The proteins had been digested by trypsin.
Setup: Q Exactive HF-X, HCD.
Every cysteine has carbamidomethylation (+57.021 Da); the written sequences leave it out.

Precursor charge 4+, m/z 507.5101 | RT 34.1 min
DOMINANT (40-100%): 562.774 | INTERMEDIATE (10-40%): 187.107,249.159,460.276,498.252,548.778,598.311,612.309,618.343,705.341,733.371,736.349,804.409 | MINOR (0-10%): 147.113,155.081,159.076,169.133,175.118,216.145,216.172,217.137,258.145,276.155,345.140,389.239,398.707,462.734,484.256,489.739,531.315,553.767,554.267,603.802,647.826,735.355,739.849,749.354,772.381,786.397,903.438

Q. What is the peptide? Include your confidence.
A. QRPREEQAEVADSAALEK (high, 99%)

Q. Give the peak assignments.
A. y1 at 147.113, internal SA at 159.076, y2-H2O at 258.145, y2 at 276.155, internal ADSA at 345.140, y3 at 389.239, b6^2+ at 398.707, y4 at 460.276, b7^2+ at 462.734, b8-NH3^2+ at 489.739, b8^2+ at 498.252, y5 at 531.315, b9-H2O^2+ at 553.767, b9-NH3^2+ at 554.267, b9^2+ at 562.774, b10^2+ at 612.309, y6 at 618.343, b11^2+ at 647.826, b12^2+ at 705.341, y7 at 733.371, y14-H2O^2+ at 736.349, b13-H2O^2+ at 739.849, y8-H2O at 786.397, y8 at 804.409

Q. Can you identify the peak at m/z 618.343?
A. The peak at m/z 618.343 belongs to y6, i.e. the last 6 residues (SAALEK), charge 1+.

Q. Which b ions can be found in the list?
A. b6, b7, b8, b9, b10, b11 and b12.

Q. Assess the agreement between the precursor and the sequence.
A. m/z calculated: 507.5093. Resulting error: +1.6 ppm.